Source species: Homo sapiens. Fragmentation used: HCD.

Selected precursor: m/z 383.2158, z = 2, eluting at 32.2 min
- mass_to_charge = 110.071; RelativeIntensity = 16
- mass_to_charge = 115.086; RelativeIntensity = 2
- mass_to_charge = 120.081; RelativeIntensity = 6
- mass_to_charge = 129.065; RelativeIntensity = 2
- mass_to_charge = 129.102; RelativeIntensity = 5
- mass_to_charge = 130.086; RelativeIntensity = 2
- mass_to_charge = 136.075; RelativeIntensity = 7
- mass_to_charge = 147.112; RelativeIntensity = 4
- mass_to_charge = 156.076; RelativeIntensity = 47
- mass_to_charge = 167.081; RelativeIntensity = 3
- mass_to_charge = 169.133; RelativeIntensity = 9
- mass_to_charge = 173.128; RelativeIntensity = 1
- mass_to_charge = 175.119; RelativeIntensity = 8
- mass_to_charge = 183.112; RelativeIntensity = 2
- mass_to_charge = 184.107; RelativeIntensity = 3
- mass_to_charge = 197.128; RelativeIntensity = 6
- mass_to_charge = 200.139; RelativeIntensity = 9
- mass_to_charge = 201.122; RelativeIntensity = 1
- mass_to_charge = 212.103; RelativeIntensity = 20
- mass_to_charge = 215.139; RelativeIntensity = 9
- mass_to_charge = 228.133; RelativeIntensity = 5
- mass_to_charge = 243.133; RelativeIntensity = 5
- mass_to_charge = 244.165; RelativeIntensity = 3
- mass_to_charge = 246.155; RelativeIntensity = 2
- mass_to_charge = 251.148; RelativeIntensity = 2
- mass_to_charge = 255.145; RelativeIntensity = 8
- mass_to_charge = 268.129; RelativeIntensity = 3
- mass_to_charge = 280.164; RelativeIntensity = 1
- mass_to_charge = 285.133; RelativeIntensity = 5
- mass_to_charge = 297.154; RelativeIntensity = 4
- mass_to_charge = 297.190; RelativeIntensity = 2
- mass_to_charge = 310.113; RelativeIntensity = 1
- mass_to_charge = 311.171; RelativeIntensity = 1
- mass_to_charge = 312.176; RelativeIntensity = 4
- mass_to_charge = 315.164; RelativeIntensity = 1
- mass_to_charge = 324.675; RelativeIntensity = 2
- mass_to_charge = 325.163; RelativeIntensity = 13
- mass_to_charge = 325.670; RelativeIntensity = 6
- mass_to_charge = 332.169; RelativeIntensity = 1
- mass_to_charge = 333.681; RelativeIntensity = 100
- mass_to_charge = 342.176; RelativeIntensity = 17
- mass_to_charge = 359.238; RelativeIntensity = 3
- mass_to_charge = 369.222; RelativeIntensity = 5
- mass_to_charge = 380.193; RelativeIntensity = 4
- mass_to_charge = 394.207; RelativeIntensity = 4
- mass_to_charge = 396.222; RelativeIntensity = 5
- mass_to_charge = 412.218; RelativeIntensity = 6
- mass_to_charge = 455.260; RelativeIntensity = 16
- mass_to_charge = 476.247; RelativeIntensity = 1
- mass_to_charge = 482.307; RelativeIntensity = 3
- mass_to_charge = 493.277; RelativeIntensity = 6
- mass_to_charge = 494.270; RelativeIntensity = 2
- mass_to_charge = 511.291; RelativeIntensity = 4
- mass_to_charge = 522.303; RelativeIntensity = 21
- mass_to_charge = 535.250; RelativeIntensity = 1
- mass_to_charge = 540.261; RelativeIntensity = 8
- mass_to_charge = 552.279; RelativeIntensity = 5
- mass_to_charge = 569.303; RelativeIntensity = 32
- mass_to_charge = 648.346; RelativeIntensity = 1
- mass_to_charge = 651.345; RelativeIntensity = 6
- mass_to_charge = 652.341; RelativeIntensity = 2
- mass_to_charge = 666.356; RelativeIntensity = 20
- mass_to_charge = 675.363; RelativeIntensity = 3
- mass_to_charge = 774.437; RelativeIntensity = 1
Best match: VPNISVH [99%]
Mods: none; Formula: C34H56N10O10; Bond coverage: 6 of 6; Protein match: Trafficking protein particle complex subunit 11 (TRAPPC11, Q7Z392); Species: Homo sapiens; Observed mass: 764.417 Da; Order not shown by the fragments: none
Fragment matches:
- mass_to_charge = 110.071; RelativeIntensity = 16; ann = immonium H
- mass_to_charge = 115.086; RelativeIntensity = 2; ann = ?
- mass_to_charge = 120.081; RelativeIntensity = 6; ann = ?
- mass_to_charge = 129.065; RelativeIntensity = 2; ann = ?
- mass_to_charge = 129.102; RelativeIntensity = 5; ann = ?
- mass_to_charge = 130.086; RelativeIntensity = 2; ann = ?
- mass_to_charge = 136.075; RelativeIntensity = 7; ann = ?
- mass_to_charge = 147.112; RelativeIntensity = 4; ann = ?
- mass_to_charge = 156.076; RelativeIntensity = 47; ann = y1
- mass_to_charge = 167.081; RelativeIntensity = 3; ann = ?
- mass_to_charge = 169.133; RelativeIntensity = 9; ann = a2
- mass_to_charge = 173.128; RelativeIntensity = 1; ann = internal IS-CO
- mass_to_charge = 175.119; RelativeIntensity = 8; ann = ?
- mass_to_charge = 183.112; RelativeIntensity = 2; ann = internal IS-H2O
- mass_to_charge = 184.107; RelativeIntensity = 3; ann = internal PN-CO
- mass_to_charge = 197.128; RelativeIntensity = 6; ann = b2
- mass_to_charge = 200.139; RelativeIntensity = 9; ann = ?
- mass_to_charge = 201.122; RelativeIntensity = 1; ann = internal IS
- mass_to_charge = 212.103; RelativeIntensity = 20; ann = internal PN
- mass_to_charge = 215.139; RelativeIntensity = 9; ann = ?
- mass_to_charge = 228.133; RelativeIntensity = 5; ann = y4^2
- mass_to_charge = 243.133; RelativeIntensity = 5; ann = ?
- mass_to_charge = 244.165; RelativeIntensity = 3; ann = ?
- mass_to_charge = 246.155; RelativeIntensity = 2; ann = ?
- mass_to_charge = 251.148; RelativeIntensity = 2; ann = ?
- mass_to_charge = 255.145; RelativeIntensity = 8; ann = y2
- mass_to_charge = 268.129; RelativeIntensity = 3; ann = ?
- mass_to_charge = 280.164; RelativeIntensity = 1; ann = ?
- mass_to_charge = 285.133; RelativeIntensity = 5; ann = ?
- mass_to_charge = 297.154; RelativeIntensity = 4; ann = internal NIS-H2O
- mass_to_charge = 297.190; RelativeIntensity = 2; ann = ?
- mass_to_charge = 310.113; RelativeIntensity = 1; ann = ?
- mass_to_charge = 311.171; RelativeIntensity = 1; ann = b3
- mass_to_charge = 312.176; RelativeIntensity = 4; ann = ?
- mass_to_charge = 315.164; RelativeIntensity = 1; ann = internal NIS
- mass_to_charge = 324.675; RelativeIntensity = 2; ann = y6-H2O^2
- mass_to_charge = 325.163; RelativeIntensity = 13; ann = ?
- mass_to_charge = 325.670; RelativeIntensity = 6; ann = ?
- mass_to_charge = 332.169; RelativeIntensity = 1; ann = ?
- mass_to_charge = 333.681; RelativeIntensity = 100; ann = y6^2
- mass_to_charge = 342.176; RelativeIntensity = 17; ann = y3
- mass_to_charge = 359.238; RelativeIntensity = 3; ann = ?
- mass_to_charge = 369.222; RelativeIntensity = 5; ann = ?
- mass_to_charge = 380.193; RelativeIntensity = 4; ann = ?
- mass_to_charge = 394.207; RelativeIntensity = 4; ann = ?
- mass_to_charge = 396.222; RelativeIntensity = 5; ann = ?
- mass_to_charge = 412.218; RelativeIntensity = 6; ann = internal PNIS
- mass_to_charge = 455.260; RelativeIntensity = 16; ann = y4
- mass_to_charge = 476.247; RelativeIntensity = 1; ann = ?
- mass_to_charge = 482.307; RelativeIntensity = 3; ann = ?
- mass_to_charge = 493.277; RelativeIntensity = 6; ann = b5-H2O
- mass_to_charge = 494.270; RelativeIntensity = 2; ann = ?
- mass_to_charge = 511.291; RelativeIntensity = 4; ann = b5
- mass_to_charge = 522.303; RelativeIntensity = 21; ann = ?
- mass_to_charge = 535.250; RelativeIntensity = 1; ann = ?
- mass_to_charge = 540.261; RelativeIntensity = 8; ann = ?
- mass_to_charge = 552.279; RelativeIntensity = 5; ann = y5-NH3
- mass_to_charge = 569.303; RelativeIntensity = 32; ann = y5
- mass_to_charge = 648.346; RelativeIntensity = 1; ann = y6-H2O
- mass_to_charge = 651.345; RelativeIntensity = 6; ann = ?
- mass_to_charge = 652.341; RelativeIntensity = 2; ann = ?
- mass_to_charge = 666.356; RelativeIntensity = 20; ann = y6
- mass_to_charge = 675.363; RelativeIntensity = 3; ann = ?
- mass_to_charge = 774.437; RelativeIntensity = 1; ann = ?